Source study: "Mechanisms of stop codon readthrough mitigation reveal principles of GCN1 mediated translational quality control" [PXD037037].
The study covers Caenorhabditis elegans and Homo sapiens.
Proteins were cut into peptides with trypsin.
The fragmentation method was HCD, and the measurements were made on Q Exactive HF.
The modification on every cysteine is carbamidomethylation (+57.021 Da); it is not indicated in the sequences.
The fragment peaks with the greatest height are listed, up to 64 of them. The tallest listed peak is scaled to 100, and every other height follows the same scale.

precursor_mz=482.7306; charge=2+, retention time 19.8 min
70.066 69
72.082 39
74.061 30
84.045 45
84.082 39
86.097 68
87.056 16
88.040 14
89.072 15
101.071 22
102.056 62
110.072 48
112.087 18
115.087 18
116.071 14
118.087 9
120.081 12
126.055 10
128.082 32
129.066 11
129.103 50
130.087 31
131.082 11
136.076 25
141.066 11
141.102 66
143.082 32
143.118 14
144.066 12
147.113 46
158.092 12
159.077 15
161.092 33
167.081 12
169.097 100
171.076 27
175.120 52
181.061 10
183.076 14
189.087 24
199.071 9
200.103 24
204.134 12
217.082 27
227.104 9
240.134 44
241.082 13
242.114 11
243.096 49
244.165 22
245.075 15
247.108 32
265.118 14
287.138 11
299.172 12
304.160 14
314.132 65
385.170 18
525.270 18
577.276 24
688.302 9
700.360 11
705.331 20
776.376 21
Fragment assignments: 175.120 y1 +R | 304.160 y2 +E | 577.276 y4 +CL | 705.331 y5 +Q | 776.376 y6 +A | 189.087 b2 +TS | 158.092 y1-NH3 | 287.138 y2-NH3 | 688.302 y5-NH3 | 171.076 b2-H2O | 242.114 b3-H2O | 74.061 a1 | 161.092 a2 | 84.045 immonium E-H2O | 86.097 immonium L/I | 101.071 immonium Q | 102.056 immonium E | 112.087 immonium R-NH3
Leading candidate: TSAQCLER, probability 0.99
PTMs: only the fixed ones
Elemental formula: C37H65N13O15S
Calculated mass: 963.4444 Da
Mass error: +2.3 ppm
Matched intensity: 30%
Backbone bonds with an ion: 5 of 7
Species: Caenorhabditis elegans
Neutral mass: 963.447 Da